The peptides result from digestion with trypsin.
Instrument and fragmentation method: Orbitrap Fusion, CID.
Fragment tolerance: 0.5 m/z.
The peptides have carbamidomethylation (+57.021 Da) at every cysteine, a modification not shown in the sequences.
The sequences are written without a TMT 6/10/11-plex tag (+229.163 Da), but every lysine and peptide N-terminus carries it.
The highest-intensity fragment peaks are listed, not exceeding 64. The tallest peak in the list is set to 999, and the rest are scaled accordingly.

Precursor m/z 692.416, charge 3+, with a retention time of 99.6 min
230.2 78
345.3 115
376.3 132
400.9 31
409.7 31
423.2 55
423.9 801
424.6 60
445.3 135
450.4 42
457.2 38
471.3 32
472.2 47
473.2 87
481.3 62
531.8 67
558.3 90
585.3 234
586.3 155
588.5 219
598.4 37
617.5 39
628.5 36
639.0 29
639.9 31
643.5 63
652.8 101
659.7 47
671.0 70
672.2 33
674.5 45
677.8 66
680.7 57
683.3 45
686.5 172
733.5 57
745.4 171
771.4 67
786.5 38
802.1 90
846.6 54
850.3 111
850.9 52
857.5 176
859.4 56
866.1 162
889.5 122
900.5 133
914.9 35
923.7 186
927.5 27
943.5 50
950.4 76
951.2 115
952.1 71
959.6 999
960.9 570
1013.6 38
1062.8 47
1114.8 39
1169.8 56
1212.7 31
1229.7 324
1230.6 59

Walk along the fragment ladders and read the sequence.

The precursor ion at m/z 692.416 carries charge 3+, so its neutral mass is 2074.226 Da.

The y ladder begins at 19.018 (water plus a proton) and is read from the C-terminus:
y1 376.3: +357.3 = K(+229.16)
y2 733.5: +357.2 = K(+229.16)
y3 846.6: +113.1 = L/I
y5 1062.8: +216.2 = a gap that fits D + T, or E + S (order open)
Delta mass, final y ion to intact peptide (MH+): 1012.4 = an unassigned stretch

b series (read from the N-terminus; start 1.007, a proton):
b1 345.3: +344.3 = D with the terminal +229.16
b2 473.2: +127.9 = Q
b4 643.5: +170.3 = a gap that fits A + V, or G + L/I (order open)
b5 771.4: +127.9 = Q
b6 900.5: +129.1 = E
b7 1013.6: +113.1 = L/I
b8 1114.8: +101.2 = T
b9 1229.7: +114.9 = D
From the last b ion to the whole peptide (MH+, less water): 827.5 = an unassigned stretch

Partial sequence: DQ[gap 170.3]QELTDLKK. Mass does not tell L from I, so L stands for either.

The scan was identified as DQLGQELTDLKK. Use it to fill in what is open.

The gap of 170.3 is LG, calculated 170.106.
The whole peptide comes to 2074.224 Da, against 2074.226 measured.

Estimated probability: 0.99
Identified fragments: 423.9: y3++, 1229.7: b9, 588.5: y6++, 686.5: prec-H2O+++, 745.4: y9++, 866.1: y11++, 445.3: a2, 900.5: b6, 376.3: y1, 345.3: b1, 850.3: b11++, 652.8: y7++, 802.1: y10++, 473.2: b2, 771.4: b5, 643.5: b4, 1230.6: b9 isotope, 733.5: y2, 846.6: y3, 1062.8: y5, 1114.8: b8, 1013.6: b7, 1212.7: b9-NH3